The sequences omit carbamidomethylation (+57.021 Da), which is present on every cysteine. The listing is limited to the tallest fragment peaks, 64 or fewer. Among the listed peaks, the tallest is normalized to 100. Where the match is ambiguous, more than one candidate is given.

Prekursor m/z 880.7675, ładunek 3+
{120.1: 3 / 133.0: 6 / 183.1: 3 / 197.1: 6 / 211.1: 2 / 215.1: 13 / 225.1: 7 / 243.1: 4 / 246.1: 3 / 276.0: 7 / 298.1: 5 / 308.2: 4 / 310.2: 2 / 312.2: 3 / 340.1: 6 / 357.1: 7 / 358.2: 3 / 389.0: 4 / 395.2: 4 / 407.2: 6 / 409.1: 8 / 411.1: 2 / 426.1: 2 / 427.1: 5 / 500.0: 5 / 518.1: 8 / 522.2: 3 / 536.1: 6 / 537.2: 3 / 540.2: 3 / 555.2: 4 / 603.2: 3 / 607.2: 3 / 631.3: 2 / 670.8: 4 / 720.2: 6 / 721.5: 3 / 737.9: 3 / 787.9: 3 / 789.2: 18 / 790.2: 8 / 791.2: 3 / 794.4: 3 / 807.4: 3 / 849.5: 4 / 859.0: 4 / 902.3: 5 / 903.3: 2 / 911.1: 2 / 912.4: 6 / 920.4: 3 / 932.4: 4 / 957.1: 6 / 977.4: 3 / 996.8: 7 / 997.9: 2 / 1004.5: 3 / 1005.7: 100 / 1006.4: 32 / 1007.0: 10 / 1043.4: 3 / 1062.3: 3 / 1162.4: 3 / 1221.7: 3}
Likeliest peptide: ELDCLPPLVEALQEMLPHCTFK [0.99]
Modified residues: only the fixed ones
Error: +0.3 ppm
Bonds covered: 9 of 21
From protein: Integrator complex subunit 8 (IntS8, A1ZAK1)
Protein positions: 436-457
Taxon: Drosophila melanogaster
Peak annotations:
1005.7 → y17²⁺
789.2 → y6
215.1 → a2
518.1 → b4
790.2 → y6 13C
276.0 → y2-H2O
340.1 → b3-H2O
957.1 → y16²⁺
902.3 → y7
555.2 → y4
243.1 → b2
120.1 → Imm-F
920.4 → b8-H2O
1043.4 → b18²⁺
807.4 → b7-H2O
737.9 → y12²⁺
1162.4 → y9
903.3 → y7 13C
631.3 → b5

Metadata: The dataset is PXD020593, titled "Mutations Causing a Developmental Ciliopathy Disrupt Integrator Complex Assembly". Species listed for the study: Drosophila melanogaster and Homo sapiens. The sample: strain: S2. The digest was prepared with trypsin. Measured on Orbitrap Fusion. The fragment scans are low resolution (about ±0.5 m/z).